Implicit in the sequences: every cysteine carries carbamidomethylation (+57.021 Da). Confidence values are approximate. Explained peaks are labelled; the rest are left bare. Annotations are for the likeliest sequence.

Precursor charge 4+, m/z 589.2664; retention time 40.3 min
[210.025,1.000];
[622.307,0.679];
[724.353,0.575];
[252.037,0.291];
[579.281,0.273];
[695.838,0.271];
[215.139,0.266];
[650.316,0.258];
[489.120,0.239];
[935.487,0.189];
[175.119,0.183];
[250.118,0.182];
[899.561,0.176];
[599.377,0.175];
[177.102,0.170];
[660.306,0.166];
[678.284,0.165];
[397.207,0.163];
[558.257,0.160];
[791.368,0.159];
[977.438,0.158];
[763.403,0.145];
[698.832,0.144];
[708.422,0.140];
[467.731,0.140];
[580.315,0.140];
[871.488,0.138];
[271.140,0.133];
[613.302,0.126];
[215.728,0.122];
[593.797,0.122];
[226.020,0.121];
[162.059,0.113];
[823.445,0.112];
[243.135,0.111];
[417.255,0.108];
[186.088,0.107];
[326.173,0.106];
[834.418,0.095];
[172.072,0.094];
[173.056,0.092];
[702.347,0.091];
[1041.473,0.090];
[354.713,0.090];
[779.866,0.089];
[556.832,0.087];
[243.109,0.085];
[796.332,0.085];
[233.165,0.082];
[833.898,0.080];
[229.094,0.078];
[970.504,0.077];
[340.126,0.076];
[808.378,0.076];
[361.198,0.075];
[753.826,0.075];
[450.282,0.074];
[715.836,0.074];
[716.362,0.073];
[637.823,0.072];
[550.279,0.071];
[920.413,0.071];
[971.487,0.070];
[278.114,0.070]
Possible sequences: unknown
Observed mass: 2353.036 Da

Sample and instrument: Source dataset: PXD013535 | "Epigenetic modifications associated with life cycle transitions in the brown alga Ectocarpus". The analysed material came from Ectocarpus siliculosus. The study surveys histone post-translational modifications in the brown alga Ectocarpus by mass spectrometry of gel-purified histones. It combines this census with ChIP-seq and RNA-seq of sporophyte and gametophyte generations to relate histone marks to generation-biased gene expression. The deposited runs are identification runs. Conditions of this sample: strain: Ec32; material: histones from isolated nuclei; extract: acid-extracted histones, SDS-PAGE gel band, protease digest. The enzyme used for digestion was trypsin. Acquisition details: instrument Q Exactive HF-X, fragmentation HCD.